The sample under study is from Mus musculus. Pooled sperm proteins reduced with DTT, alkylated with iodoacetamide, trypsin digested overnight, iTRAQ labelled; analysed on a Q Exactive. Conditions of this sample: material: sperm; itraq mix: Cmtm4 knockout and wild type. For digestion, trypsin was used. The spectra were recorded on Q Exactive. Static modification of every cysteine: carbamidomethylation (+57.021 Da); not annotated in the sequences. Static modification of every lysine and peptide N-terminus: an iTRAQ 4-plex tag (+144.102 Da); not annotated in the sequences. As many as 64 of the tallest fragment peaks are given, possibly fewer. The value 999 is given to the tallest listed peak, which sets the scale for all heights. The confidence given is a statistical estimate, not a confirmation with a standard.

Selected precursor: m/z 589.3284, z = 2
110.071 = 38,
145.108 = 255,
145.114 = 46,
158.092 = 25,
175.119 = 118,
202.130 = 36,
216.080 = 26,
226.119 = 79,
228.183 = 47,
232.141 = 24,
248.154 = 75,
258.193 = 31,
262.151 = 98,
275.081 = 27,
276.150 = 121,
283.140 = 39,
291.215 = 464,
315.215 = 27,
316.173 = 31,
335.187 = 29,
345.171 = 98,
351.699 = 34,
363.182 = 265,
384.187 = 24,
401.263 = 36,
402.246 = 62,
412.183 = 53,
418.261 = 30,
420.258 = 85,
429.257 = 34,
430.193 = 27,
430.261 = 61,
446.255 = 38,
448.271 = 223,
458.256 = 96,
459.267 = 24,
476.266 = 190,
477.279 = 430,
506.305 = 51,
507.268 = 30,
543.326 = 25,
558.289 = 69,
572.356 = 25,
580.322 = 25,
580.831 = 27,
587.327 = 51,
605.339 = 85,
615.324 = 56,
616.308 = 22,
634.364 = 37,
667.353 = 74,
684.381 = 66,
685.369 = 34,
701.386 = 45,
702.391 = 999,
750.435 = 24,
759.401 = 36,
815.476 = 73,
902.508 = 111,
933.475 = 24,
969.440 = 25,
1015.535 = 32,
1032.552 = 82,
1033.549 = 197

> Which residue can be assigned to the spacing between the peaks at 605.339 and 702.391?
That is a gap of 97.052, so it matches proline (P) (residue mass 97.053).

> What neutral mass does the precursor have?
By the relation M = (m/z − 1.00728) × 2, M is 1176.642 Da.

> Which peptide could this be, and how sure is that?
- MSLPQGEK (high)

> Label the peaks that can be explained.
y1 (291.215); y2 (420.258); y3 (477.279); y4 (605.339); y5 (702.391); y5(2+) (351.699); y6 (815.476); y7 (902.508); b1 (276.150); b2 (363.182); b3 (476.266); y2-H2O (402.246); y3-H2O (459.267); y4-H2O (587.327); y5-H2O (684.381); y5-NH3 (685.369); b2-H2O (345.171); b3-H2O (458.256); a1 (248.154); a2 (335.187); a3 (448.271); precursor-H2O(2+) (580.322); internal PQ (226.119); internal PQG (283.140); internal PQGE (412.183); tag ion (145.108)